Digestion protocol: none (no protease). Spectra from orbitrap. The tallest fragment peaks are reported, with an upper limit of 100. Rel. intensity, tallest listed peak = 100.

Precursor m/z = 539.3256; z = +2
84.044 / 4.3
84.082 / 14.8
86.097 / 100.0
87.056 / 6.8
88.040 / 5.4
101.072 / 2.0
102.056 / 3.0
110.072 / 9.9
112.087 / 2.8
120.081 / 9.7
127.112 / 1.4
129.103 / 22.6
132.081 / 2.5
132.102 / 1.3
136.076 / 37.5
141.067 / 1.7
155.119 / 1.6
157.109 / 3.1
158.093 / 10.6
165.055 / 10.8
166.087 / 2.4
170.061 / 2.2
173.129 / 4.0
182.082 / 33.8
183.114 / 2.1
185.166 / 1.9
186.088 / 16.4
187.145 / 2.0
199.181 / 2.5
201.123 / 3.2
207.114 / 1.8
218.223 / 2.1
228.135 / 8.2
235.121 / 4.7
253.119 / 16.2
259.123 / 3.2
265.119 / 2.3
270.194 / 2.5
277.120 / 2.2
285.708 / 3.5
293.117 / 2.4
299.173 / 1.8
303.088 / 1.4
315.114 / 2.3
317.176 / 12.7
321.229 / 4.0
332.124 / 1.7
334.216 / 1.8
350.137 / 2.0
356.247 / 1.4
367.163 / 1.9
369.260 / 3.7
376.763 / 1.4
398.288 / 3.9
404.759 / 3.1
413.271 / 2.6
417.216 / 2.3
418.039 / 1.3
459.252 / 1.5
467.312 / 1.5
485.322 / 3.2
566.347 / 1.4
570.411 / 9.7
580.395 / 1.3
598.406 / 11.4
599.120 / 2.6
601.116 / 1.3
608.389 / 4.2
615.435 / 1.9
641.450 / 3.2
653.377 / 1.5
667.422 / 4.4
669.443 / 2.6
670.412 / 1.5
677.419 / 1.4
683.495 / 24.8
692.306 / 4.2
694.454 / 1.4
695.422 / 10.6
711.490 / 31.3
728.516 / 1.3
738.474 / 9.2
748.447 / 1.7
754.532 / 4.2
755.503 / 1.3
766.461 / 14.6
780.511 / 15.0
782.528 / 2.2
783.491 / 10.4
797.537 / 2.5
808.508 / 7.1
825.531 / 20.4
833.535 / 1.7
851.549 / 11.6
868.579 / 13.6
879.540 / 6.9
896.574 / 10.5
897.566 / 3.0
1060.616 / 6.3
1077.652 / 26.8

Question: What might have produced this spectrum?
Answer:
* RIKSILNAY (high, 99%)

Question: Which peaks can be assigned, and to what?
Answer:
- y1, 182.082
- y2, 253.119
- y3, 367.163
- b2, 270.194
- b3, 398.288
- b4, 485.322
- b5, 598.406
- b6, 711.490
- b6++, 356.247
- b7, 825.531
- b7++, 413.271
- b8, 896.574
- y3-NH3, 350.137
- b4-H2O, 467.312
- b5-H2O, 580.395
- b6-NH3, 694.454
- b7-NH3, 808.508
- b7-NH3++, 404.759
- b8-NH3, 879.540
- a5, 570.411
- a6, 683.495
- a7, 797.537
- a8, 868.579
- p, 1077.652
- internal NA-CO, 158.093
- internal SI-CO, 173.129
- internal SI-H2O, 183.114
- internal NA, 186.088
- internal SI, 201.123
- internal LN, 228.135
- internal LNA, 299.173
- Imm-K-NH3, 84.082
- Imm-L/I, 86.097
- Imm-N, 87.056
- Imm-R-NH3, 112.087
- Imm-Y, 136.076